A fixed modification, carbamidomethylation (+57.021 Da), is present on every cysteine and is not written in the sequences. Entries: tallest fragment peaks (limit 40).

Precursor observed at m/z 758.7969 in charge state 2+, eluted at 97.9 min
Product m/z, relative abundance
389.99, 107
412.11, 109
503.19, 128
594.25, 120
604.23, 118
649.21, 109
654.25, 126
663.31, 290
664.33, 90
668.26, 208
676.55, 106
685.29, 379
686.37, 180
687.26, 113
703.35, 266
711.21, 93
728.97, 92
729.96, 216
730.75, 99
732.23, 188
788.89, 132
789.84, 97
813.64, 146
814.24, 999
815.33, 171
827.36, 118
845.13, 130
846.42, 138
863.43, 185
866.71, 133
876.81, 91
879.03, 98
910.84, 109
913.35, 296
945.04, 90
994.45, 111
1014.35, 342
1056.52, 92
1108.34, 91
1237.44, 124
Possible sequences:
1. DNCITVCNMENF (prob. 99%)
Monoisotopic mass: 1515.5792 Da
Precursor error: +0.0 ppm
Backbone bonds with an ion: 7 of 11
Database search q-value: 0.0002
Protein match: Multifunctional protein ura1 (ura1, Q09794)
Observed mass: 1515.579 Da
Residues the ladder does not order: D1-C3, N8-M9, N11-F12
Annotated peaks: 654.25 (y5), 814.24 (y6), 913.35 (y7), 1014.35 (y8), 389.99 (b3), 503.19 (b4), 604.23 (b5), 703.35 (b6), 863.43 (b7), 1108.34 (b9), 1237.44 (b10), 685.29 (b6-H2O), 686.37 (b6-H2O iso1), 815.33 (y6 iso1)

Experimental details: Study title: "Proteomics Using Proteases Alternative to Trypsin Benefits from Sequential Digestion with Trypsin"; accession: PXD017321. Taxonomy: Schizosaccharomyces pombe OY26. Recorded for this sample: strain: oy26; material: whole cell lysate; extract: in-gel digest with AspN. The proteins were cleaved with Asp-N. Run on LTQ Orbitrap Elite, fragmented with CID. MS2 resolution: low (0.5 m/z tolerance).